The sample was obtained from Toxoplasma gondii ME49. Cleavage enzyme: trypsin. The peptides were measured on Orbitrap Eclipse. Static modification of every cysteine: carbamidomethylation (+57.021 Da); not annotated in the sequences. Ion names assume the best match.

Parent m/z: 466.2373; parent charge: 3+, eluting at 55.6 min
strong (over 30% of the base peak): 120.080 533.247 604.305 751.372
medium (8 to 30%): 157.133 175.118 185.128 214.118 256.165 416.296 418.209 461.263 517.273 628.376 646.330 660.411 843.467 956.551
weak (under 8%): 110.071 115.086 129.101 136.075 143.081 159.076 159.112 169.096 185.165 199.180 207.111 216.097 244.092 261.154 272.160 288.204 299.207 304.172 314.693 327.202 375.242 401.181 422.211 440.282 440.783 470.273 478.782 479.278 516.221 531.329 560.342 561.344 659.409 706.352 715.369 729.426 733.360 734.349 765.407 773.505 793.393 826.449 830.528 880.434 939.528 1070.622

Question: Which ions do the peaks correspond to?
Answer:
b4	533.247
y5	604.305
imm F	120.080
y6	751.372
b5	646.330
y3	418.209
y1	175.118
y4	517.273
int. VN	214.118
b4-NH3	516.221
y3-NH3	401.181
y6-H2O	733.360
b6	793.393
a6	765.407
y6-NH3	734.349
int. NE-CO	216.097
int. NE	244.092
b2	304.172
b7	880.434

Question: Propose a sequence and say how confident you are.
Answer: RFNDIFSVNER (confident, 99%)
Likely co-fragmented peptide: TGLVSVLGGK, charge 2, m/z 465.78; its peaks: b2 159.076, y3 261.154, b3 272.160, y6 560.342, y7 659.409